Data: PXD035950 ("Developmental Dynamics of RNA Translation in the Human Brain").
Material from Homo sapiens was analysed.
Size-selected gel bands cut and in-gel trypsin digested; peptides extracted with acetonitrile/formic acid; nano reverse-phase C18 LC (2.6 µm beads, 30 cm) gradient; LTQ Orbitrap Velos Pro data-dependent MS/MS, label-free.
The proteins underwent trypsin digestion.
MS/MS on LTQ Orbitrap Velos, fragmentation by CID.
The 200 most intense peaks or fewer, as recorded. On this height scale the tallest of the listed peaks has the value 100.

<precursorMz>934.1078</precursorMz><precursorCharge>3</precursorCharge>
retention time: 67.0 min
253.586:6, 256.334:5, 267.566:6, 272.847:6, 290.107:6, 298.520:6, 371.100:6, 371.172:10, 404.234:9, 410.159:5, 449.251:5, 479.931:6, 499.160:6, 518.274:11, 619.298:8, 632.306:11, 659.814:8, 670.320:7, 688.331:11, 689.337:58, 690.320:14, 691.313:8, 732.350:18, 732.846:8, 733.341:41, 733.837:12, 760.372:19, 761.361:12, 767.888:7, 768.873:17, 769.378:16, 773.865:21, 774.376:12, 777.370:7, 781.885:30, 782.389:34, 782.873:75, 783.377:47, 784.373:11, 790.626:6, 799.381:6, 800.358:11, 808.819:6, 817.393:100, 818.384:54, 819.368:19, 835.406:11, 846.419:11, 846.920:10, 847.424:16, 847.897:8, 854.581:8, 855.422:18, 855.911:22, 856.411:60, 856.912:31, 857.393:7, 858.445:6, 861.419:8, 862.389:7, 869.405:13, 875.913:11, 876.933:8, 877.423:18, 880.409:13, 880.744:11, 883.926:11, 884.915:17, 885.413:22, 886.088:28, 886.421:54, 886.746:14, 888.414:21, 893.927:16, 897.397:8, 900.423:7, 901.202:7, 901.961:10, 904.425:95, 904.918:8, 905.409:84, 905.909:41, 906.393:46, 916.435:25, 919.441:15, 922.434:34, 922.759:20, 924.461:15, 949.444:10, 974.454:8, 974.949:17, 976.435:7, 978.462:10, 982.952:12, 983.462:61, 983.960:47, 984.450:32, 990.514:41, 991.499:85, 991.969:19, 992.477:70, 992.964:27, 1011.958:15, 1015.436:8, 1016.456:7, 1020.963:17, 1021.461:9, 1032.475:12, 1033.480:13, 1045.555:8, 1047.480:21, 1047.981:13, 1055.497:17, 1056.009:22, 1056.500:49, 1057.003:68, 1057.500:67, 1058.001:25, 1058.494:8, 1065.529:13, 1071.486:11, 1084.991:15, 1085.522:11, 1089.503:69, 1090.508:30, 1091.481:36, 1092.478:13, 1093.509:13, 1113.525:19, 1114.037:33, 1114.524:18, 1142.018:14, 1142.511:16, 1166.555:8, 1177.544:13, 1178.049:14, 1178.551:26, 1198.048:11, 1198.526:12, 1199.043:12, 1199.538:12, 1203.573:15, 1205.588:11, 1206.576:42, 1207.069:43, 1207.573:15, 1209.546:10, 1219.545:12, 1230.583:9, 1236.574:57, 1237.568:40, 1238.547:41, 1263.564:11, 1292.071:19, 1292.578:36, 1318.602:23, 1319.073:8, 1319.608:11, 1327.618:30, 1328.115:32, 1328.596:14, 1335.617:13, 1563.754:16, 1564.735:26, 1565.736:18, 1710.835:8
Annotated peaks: 404.234 y3, 518.274 y4, 632.306 y5, 689.337 y6, 760.372 y7, 817.393 y8, 904.425 y9, 1032.475 y10, 1089.503 y11, 1236.574 y12, 1335.617 y13, 799.381 y15^2+, 905.409 y17^2+, 983.462 y18^2+, 1113.525 y20^2+, 1206.576 y22^2+, 886.088 y24^3+, 688.331 b7, 835.406 b8, 991.499 b9, 1203.573 b11, 1318.602 b12, 659.814 b12^2+, 733.341 b13^2+, 1564.735 b14, 782.873 b14^2+, 856.411 b15^2+, 884.915 b16^2+, 992.477 b18^2+, 1020.963 b19^2+, 1056.500 b20^2+, 1084.991 b21^2+, 1142.018 b22^2+, 1199.043 b23^2+, 1292.071 b24^2+, 1327.618 b25^2+, 800.358 y8-NH3, 886.421 y9-H2O, 1071.486 y11-H2O, 1219.545 y12-NH3, 974.949 y18-NH3^2+, 1198.048 y22-NH3^2+, 371.172 b4-H2O, 670.320 b7-H2O, 818.384 b8-NH3, 974.454 b9-NH3, 773.865 b14-H2O^2+, 774.376 b14-NH3^2+, 847.897 b15-NH3^2+, 875.913 b16-H2O^2+, 1011.958 b19-H2O^2+, 1047.480 b20-H2O^2+, 1319.073 b25-NH3^2+, 733.837 b13^2+ isotope, 783.377 b14^2+ isotope, 856.912 b15^2+ isotope, 885.413 b16^2+ isotope, 905.909 y17^2+ isotope, 983.960 y18^2+ isotope, 1021.461 b19^2+ isotope, 1033.480 y10 isotope, 1047.981 b20-H2O^2+ isotope, 1057.003 b20^2+ isotope, 1057.500 b20^2+ 2nd isotope, 1058.001 b20^2+ 3rd isotope, 1090.508 y11 isotope, 1142.511 b22^2+ isotope, 1199.538 b23^2+ isotope, 1207.069 y22^2+ isotope, 1207.573 y22^2+ 2nd isotope, 1237.568 y12 isotope, 1292.578 b24^2+ isotope, 1319.608 b12 isotope, 1328.115 b25^2+ isotope, 1565.736 b14 isotope
Best hit: SGPFGQ[Deamidated]IFRPDN[Deamidated]FVFGQSGAGNNWAK (95%)
Chemical formula: C128H178N34O38
Theoretical neutral mass: 2799.3041 Da
Bond coverage: 21 of 25